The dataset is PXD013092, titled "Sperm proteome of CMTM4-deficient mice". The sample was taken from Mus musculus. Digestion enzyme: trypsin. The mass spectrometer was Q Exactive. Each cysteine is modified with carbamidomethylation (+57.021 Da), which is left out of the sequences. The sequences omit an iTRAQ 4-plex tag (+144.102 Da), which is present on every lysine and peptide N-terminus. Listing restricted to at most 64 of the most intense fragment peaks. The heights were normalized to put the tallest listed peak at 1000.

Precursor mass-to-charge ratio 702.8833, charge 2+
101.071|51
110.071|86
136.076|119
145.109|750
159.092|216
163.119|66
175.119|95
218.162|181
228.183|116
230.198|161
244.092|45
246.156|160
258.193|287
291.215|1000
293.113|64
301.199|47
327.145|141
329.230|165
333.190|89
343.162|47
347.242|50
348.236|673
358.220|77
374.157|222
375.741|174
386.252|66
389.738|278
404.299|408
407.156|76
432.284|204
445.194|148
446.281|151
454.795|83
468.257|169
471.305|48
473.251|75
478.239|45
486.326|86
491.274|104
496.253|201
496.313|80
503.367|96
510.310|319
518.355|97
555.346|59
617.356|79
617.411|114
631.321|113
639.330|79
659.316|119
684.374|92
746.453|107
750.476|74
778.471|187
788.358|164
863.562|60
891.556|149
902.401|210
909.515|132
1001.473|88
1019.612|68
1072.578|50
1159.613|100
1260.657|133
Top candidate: TSYYENVIK
Certainty: confident, 99%
Precursor mass error: -1.4 ppm; Share of listed intensity explained: 45%; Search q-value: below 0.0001; Source protein: Tyrosine--tRNA ligase, cytoplasmic (Yars1, Q91WQ3); Species: Mus musculus; Measured neutral mass: 1403.752 Da; Stretches of unproven order: none
Assigned peaks: Imm-Y at 136.08, whole tag at 145.11, a1 at 218.16, b1 at 246.16, y1 at 291.22, b2 at 333.19, int(ENV) at 343.16, y2 at 404.30, int(YEN) at 407.16, a3 at 468.26, b3-H2O at 478.24, b3 at 496.25, y3 at 503.37, y4 at 617.41, a4 at 631.32, b4 at 659.32, y5 at 746.45, b5 at 788.36, b6 at 902.40, y6 at 909.52, b7 at 1001.47, y7 at 1072.58, y8 at 1159.61